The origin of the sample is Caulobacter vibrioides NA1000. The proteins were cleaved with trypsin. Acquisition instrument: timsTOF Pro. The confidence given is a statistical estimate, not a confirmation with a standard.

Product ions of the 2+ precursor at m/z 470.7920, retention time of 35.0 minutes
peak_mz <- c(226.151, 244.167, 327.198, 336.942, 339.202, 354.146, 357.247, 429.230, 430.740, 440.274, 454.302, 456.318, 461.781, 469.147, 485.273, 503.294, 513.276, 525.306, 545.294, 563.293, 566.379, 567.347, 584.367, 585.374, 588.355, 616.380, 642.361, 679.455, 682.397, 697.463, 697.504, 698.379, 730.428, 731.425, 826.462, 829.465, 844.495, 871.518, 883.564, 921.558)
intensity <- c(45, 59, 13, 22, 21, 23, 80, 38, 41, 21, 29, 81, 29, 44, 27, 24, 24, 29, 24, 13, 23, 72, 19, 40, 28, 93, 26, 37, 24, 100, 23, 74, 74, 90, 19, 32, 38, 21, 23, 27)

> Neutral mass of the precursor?
939.569 Da, obtained as 2 × (m/z − 1.00728).

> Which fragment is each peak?
244.167 -> y2 +PK | 357.247 -> y3 +L | 456.318 -> y4 +V | 584.367 -> y5 +Q | 697.463 -> y6 +L | 883.564 -> y8 +SV | 485.273 -> b5 | 567.347 -> y5-NH3 | 339.202 -> b4-H2O | 461.781 -> p-H2O^2 | 454.302 -> internal-LQVL

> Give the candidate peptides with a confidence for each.
GSVLQVLPK
Estimated probability: 99%

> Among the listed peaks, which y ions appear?
y2, y3, y4, y5, y6 and y8.

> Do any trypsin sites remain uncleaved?
Missed sites: 0.

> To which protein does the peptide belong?
Large ribosomal subunit protein uL24 (rplX, B8H4E5), residues 23 to 31.